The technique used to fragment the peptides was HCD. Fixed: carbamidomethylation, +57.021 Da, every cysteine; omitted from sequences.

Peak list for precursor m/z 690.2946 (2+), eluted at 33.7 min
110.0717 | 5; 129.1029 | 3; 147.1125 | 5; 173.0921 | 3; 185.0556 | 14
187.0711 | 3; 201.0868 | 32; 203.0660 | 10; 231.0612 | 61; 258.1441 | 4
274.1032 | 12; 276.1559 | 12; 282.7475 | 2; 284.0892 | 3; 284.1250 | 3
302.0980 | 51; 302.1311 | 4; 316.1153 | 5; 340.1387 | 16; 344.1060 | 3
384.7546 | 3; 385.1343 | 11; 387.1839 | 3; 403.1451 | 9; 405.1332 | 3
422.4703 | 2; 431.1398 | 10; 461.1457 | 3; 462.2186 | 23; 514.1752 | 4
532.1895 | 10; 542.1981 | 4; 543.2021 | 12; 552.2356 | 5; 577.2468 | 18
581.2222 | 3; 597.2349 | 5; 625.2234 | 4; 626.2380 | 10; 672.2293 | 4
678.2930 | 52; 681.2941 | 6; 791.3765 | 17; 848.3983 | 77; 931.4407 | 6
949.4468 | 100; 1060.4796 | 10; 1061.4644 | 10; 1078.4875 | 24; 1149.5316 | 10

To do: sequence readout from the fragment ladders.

Since the precursor at m/z 690.2946 has charge 2+, its neutral mass is 1378.575 Da.

From a start of water plus a proton (19.018), the y ions read from the C-terminal end:
y1 147.1125: +128.0947 = K
y2 276.1559: +129.0434 = E
y ion 462.2186: +186.0627 = perhaps W, or A + D, or E + G (order unknown)
y ion 577.2468: +115.0282 = D
y ion 678.2930: +101.0462 = T
y ion 791.3765: +113.0835 = L/I
y ion 848.3983: +57.0218 = G
y ion 949.4468: +101.0485 = T
y ion 1078.4875: +129.0407 = E
y ion 1149.5316: +71.0441 = A
Going from the last y ion to the whole peptide (MH+): 230.05 = maybe D + D

b ions in order from the N-terminus, measured from a proton (1.007):
b2 231.0612: +230.0539 = maybe D + D
b3 302.0980: +71.0368 = A
b4 431.1398: +129.0418 = E
b5 532.1895: +101.0497 = T

Together the steps give {230.0539}AETGLTD{186.0627}EK, with each open stretch written as its mass. L stands for leucine or isoleucine, which have the same mass.

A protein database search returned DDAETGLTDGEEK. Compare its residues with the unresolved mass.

DD weighs 230.054, for the gap of 230.0539.
GE weighs 186.064, for the gap of 186.0627.
Calculated mass 1378.574 Da; observed 1378.575 Da.

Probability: 99%
What each peak is:
  147.1125 y1
  276.1559 y2
  462.2186 y4
  577.2468 y5
  678.2930 y6
  791.3765 y7
  848.3983 y8
  949.4468 y9
  1078.4875 y10
  1149.5316 y11
  231.0612 b2
  302.0980 b3
  431.1398 b4
  532.1895 b5
  129.1029 y1-H2O
  258.1441 y2-H2O
  387.1839 y3-H2O
  931.4407 y9-H2O
  1060.4796 y10-H2O
  1061.4644 y10-NH3
  284.0892 b3-H2O
  514.1752 b5-H2O
  203.0660 a2
  274.1032 a3
  403.1451 a4
  681.2941 parent-H2O++
  173.0921 internal AE-CO
  187.0711 internal DA
  201.0868 internal AE
  316.1153 internal DAE